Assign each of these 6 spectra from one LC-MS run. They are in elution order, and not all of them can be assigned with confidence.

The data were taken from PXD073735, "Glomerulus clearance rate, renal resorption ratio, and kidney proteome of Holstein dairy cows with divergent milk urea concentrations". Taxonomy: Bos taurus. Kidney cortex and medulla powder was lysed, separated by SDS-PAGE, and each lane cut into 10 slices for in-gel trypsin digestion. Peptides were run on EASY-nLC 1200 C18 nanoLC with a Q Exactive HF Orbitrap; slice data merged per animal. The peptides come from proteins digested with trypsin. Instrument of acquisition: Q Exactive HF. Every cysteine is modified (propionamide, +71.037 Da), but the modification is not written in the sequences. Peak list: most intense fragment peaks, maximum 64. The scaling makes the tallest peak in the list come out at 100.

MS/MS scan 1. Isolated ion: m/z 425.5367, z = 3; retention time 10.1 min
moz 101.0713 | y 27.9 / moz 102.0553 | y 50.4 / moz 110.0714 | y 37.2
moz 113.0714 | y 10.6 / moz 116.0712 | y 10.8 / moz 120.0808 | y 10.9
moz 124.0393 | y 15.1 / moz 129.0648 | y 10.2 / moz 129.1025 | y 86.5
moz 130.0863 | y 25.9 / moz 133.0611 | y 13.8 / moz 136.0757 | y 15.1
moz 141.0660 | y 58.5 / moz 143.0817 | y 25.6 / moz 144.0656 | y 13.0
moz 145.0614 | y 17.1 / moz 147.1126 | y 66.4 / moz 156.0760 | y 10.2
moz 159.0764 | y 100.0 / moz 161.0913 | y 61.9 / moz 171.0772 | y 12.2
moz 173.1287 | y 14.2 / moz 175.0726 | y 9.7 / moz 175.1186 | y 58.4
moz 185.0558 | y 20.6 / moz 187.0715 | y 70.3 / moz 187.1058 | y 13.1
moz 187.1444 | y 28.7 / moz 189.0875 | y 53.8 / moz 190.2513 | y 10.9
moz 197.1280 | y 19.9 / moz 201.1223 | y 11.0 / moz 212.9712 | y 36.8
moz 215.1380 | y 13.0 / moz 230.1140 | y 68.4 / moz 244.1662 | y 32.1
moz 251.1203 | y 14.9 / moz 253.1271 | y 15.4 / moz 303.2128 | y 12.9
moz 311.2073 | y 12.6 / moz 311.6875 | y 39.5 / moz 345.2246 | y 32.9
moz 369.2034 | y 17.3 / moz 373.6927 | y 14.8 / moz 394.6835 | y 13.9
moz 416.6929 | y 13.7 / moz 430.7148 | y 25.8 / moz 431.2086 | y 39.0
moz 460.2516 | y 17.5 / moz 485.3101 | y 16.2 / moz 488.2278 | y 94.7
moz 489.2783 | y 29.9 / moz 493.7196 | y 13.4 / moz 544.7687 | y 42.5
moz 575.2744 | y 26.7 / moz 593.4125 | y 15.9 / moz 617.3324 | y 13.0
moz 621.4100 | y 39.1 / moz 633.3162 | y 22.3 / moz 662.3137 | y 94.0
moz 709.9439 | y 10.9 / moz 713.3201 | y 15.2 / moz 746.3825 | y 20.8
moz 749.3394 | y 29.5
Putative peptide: GELN[Deamidated]NEQGERK (0.60); or GELNN[Deamidated]EQGERK (0.40)
The fragments leave the site open.
Measured neutral mass: 1273.588 Da
What each peak is (best match): 159.0764 -> a(2)+; 488.2278 -> y(8)++; 129.1025 -> y(1)-H2O+; 187.0715 -> b(2)+; 147.1126 -> y(1)+; 102.0553 -> immonium E; 544.7687 -> y(9)++; 489.2783 -> y(4)+; 101.0713 -> immonium Q; 130.0863 -> y(1)-NH3+; 430.7148 -> y(7)++; 746.3825 -> y(6)+; 373.6927 -> y(6)++; 617.3324 -> y(5)+; 303.2128 -> y(2)+

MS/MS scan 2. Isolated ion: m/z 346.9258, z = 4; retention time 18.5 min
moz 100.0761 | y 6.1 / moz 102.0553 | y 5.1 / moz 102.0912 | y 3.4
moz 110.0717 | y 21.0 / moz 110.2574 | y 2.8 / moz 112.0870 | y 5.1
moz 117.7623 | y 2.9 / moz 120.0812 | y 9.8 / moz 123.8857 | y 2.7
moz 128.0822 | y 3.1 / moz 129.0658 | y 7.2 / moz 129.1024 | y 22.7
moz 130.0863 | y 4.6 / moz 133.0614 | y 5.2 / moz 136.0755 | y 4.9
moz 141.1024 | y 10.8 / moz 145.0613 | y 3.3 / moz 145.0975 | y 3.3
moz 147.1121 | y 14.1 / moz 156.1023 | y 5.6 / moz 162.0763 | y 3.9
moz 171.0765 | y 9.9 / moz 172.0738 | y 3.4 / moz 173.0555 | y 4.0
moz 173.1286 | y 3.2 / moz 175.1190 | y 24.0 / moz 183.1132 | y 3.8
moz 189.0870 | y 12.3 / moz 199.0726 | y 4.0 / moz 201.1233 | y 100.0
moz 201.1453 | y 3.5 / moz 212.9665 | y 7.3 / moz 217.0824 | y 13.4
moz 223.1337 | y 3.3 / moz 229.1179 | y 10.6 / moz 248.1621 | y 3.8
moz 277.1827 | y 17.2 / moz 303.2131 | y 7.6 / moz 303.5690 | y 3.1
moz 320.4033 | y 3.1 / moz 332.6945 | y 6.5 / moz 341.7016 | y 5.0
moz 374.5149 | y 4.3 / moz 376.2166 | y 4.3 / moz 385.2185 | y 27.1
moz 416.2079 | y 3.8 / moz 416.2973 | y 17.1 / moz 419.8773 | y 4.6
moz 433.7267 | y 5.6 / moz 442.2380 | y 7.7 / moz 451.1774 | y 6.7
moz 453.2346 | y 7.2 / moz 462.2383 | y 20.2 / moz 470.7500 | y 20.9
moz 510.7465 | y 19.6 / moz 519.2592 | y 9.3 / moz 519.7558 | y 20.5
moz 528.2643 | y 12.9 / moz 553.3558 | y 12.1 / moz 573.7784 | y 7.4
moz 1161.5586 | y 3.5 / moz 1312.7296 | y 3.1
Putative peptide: DITDGNSEHLKR (0.99)
Mods: none | Calculated monoisotopic mass: 1383.6743 Da | Error: -0.1 ppm | Intensity explained: 65% | Measured neutral mass: 1383.674 Da | Termini: one end was not made by the enzyme
What each peak is: 201.1233 -> a(2)+; 385.2185 -> y(6)++; 175.1190 -> y(1)+; 110.0717 -> immonium H; 470.7500 -> y(8)++; 519.7558 -> y(9)-NH3++; 462.2383 -> y(8)-NH3++; 277.1827 -> y(4)++; 416.2973 -> y(3)+; 217.0824 -> int. TD; 528.2643 -> y(9)++; 189.0870 -> int. TD-CO; 553.3558 -> y(4)+; 229.1179 -> b(2)+; 519.2592 -> y(9)-H2O++; 442.2380 -> y(7)++; 303.2131 -> y(2)+; 332.6945 -> y(5)-H2O++; 433.7267 -> y(7)-NH3++; 112.0870 -> immonium R-NH3; 102.0553 -> immonium E; 341.7016 -> y(5)++; 376.2166 -> y(6)-H2O++; 173.0555 -> int. DG; 199.0726 -> int. TD-H2O; 145.0613 -> int. DG-CO

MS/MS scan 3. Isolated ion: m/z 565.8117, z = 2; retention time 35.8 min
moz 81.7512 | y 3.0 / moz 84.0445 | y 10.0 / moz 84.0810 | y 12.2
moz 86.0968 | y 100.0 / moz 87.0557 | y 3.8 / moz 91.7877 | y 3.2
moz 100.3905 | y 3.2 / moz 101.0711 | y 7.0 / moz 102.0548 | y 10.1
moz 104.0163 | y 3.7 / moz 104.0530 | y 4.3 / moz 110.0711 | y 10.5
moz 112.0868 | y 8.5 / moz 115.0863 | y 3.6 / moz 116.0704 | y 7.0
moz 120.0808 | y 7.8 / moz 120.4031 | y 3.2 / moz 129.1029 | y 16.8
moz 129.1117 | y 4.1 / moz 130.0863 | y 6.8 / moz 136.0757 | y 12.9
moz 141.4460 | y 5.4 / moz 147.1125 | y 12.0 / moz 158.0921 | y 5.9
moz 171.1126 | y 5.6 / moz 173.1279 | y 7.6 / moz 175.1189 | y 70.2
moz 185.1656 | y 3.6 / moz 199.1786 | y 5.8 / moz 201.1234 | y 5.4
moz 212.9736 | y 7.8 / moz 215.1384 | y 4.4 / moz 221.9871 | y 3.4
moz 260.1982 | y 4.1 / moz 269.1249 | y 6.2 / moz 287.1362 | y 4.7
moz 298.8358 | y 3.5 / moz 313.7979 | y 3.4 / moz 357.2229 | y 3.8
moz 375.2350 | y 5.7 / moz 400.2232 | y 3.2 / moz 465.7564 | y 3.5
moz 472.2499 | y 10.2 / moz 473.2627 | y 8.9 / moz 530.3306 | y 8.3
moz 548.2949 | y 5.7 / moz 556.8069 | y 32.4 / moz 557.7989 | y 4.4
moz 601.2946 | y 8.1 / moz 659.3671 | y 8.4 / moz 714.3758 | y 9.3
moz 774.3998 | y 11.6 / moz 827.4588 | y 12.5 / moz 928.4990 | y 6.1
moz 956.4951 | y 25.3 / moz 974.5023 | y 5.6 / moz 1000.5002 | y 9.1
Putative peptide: ISRDEILER (0.99)
Mods: none | Calculated monoisotopic mass: 1129.6091 Da | Error: -0.3 ppm | Intensity explained: 64% | Measured neutral mass: 1129.609 Da | Termini: one end was not made by the enzyme
What each peak is: 86.0968 -> immonium L/I; 175.1189 -> y(1)+; 556.8069 -> precursor-H2O++; 956.4951 -> b(8)+; 827.4588 -> b(7)+; 774.3998 -> y(6)+; 472.2499 -> b(4)+; 102.0548 -> immonium E; 84.0445 -> immonium E-H2O; 714.3758 -> b(6)+; 1000.5002 -> y(8)-NH3+; 112.0868 -> immonium R-NH3; 659.3671 -> y(5)+; 530.3306 -> y(4)+; 601.2946 -> b(5)+; 173.1279 -> a(2)+; 158.0921 -> y(1)-NH3+; 201.1234 -> b(2)+; 287.1362 -> y(2)-NH3+; 129.1117 -> immonium R; 357.2229 -> b(3)+; 465.7564 -> y(7)++; 400.2232 -> y(3)-NH3+

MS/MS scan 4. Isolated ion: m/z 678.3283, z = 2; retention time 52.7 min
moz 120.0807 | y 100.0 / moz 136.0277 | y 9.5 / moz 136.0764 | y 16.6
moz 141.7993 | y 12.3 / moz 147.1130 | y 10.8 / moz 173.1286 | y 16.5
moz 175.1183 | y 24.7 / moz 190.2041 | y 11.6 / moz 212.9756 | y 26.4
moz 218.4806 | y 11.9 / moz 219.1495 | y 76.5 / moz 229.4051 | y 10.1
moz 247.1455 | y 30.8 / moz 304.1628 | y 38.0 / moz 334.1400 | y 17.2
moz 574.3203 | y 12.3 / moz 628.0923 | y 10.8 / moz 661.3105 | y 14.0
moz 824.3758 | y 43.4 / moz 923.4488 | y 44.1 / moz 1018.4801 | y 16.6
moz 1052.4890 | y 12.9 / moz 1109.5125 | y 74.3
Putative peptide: unidentified
Measured neutral mass: 1354.642 Da

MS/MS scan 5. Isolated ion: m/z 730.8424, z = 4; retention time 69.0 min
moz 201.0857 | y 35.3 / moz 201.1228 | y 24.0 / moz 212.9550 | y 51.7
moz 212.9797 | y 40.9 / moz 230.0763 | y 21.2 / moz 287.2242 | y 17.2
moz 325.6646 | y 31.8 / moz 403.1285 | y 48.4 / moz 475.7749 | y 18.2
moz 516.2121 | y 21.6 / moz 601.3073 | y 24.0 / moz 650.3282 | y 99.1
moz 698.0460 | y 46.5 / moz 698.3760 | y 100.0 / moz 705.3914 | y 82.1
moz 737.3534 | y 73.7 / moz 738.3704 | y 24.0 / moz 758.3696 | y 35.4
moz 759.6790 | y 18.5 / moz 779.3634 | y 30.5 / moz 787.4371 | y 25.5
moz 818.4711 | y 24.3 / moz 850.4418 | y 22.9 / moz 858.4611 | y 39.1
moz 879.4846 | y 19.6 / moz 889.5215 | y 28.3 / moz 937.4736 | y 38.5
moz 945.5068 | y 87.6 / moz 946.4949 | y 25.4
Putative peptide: TTSGYAGGLTSSYGTPGFNYSLSPGSFSR at M+1 (0.60)
Measured neutral mass: 2919.340 Da (M+1 peak)
What each peak is: 650.3282 -> y(6)+; 737.3534 -> y(7)+; 937.4736 -> y(9)+; 758.3696 -> y(14)++; 325.6646 -> y(6)++; 850.4418 -> y(8)+

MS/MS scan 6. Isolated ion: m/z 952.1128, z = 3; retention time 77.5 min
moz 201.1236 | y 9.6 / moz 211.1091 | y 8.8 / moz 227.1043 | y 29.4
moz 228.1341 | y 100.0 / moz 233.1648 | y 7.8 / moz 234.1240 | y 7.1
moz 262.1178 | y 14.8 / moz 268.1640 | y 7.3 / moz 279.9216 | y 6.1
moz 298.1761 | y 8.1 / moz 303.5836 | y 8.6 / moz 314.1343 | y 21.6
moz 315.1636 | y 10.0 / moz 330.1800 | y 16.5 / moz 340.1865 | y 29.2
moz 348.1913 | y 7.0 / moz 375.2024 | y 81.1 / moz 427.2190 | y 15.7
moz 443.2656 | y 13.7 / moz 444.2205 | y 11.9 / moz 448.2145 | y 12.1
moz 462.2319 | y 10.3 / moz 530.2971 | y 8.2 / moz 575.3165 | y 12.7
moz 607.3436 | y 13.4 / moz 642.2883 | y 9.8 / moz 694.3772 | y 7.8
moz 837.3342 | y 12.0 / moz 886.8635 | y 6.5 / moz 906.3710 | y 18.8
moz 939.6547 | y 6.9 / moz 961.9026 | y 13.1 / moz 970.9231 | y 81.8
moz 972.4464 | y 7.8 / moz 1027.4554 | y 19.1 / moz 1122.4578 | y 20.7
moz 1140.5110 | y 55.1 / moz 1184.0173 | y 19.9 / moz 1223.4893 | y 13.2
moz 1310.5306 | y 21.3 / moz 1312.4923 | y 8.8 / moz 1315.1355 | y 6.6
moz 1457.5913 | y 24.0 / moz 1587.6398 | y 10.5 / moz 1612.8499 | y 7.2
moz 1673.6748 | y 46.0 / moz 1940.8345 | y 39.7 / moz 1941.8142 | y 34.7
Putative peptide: LNFLSPELPAVSEFSTSETM[Dioxidation]GHSADR (0.90)
Mods: dioxidation on M20 | Calculated monoisotopic mass: 2853.3127 Da | Error: +1.4 ppm | Intensity explained: 84% | Measured neutral mass: 2853.317 Da
What each peak is: 228.1341 -> b(2)+; 970.9231 -> y(18)++; 375.2024 -> b(3)+; 1140.5110 -> y(21)++; 1673.6748 -> y(15)+; 1940.8345 -> y(18)+; 227.1043 -> int. PE; 340.1865 -> int. PEL; 1457.5913 -> y(13)+; 314.1343 -> int. SPE; 1310.5306 -> y(12)+; 1122.4578 -> y(10)+; 1184.0173 -> y(22)++; 1027.4554 -> y(19)++; 906.3710 -> y(8)+; 330.1800 -> int. FLS-H2O; 427.2190 -> int. LSPE; 262.1178 -> int. NF; 607.3436 -> int. PELPAV; 1223.4893 -> y(11)+; 961.9026 -> y(18)-H2O++; 575.3165 -> b(5)+; 448.2145 -> y(4)+; 837.3342 -> y(15)++; 462.2319 -> int. NFLS; 642.2883 -> y(6)+; 201.1236 -> int. LS; 211.1091 -> b(2)-NH3+; 298.1761 -> int. LSP; 268.1640 -> int. PAV; 234.1240 -> int. NF-CO; 348.1913 -> int. FLS; 886.8635 -> y(16)++